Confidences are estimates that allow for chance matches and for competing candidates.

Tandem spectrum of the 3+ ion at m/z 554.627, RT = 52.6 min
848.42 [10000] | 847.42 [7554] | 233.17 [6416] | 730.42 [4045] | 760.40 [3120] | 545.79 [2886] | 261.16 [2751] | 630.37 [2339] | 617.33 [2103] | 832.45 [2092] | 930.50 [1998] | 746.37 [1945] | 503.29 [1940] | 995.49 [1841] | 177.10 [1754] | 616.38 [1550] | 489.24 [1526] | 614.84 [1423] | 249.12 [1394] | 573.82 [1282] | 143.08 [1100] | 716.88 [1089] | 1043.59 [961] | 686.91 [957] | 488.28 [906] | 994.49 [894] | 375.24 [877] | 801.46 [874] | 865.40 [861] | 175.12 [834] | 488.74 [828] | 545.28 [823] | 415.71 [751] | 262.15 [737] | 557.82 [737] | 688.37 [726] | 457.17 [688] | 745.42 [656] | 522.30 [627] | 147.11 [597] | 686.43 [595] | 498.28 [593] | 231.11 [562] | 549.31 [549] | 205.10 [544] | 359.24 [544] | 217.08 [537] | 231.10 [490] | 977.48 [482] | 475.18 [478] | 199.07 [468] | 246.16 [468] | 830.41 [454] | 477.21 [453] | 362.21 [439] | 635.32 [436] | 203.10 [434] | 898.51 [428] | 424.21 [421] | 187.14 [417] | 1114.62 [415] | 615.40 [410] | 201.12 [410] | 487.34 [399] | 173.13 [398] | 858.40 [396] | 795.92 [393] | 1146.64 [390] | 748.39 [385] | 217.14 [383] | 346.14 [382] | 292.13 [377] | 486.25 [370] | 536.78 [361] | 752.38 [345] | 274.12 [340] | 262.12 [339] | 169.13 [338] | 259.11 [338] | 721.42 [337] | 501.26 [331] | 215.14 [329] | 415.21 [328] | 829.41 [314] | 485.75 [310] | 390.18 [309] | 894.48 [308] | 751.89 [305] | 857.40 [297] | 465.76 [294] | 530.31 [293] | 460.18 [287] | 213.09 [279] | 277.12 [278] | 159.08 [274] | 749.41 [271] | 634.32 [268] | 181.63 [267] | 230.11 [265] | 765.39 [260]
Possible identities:
- AASGFNAIEDAQALRK: 99%
Molecular formula: C71H116N22O24
Backbone bonds with an ion: 13 of 15
Protein: Annexin (Anxa4, A0A8C2LTE8)
Residues: 10-25
Protein's organism: Cricetulus griseus
Order not fixed by the main ion series: A13-R15
Explained peaks: 760.40 is y_14 2+ | 930.50 is y_8 | 614.84 is y_11 2+ | 143.08 is b_2 | 716.88 is y_13 2+ | 1043.59 is y_9 | 801.46 is y_7 | 557.82 is y_10 2+ | 688.37 is y_12 2+ | 522.30 is y_9 2+ | 147.11 is y_1 | 686.43 is y_6 | 1114.62 is y_10 | 615.40 is y_5 | 487.34 is y_4 | 795.92 is y_15 2+ | 751.89 is y_14-NH3 2+ | 465.76 is y_8 2+ | 230.11 is b_3
Probably co-isolated: LFTEEELAR (2+), giving 175.12 is y_1 | 246.16 is y_2 | 261.16 is b_2 | 359.24 is y_3 | 362.21 is b_3 | 488.28 is y_4 | 617.33 is y_5 | 746.37 is y_6 | 847.42 is y_7 | 994.49 is y_8

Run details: Organism: Cricetulus griseus. Recorded for this sample: strain: CHO-K1GS (non-antibody producing); material: cell pellet; medium: CD FortiCHO with 4 mM L-glutamine; treatment: cycloheximide before harvest; dose: 100 µg/ml for 5 min; time: 96 h (exponential phase). The proteins had been digested by trypsin. For these measurements the instrument was Orbitrap Eclipse and fragmentation was done by HCD.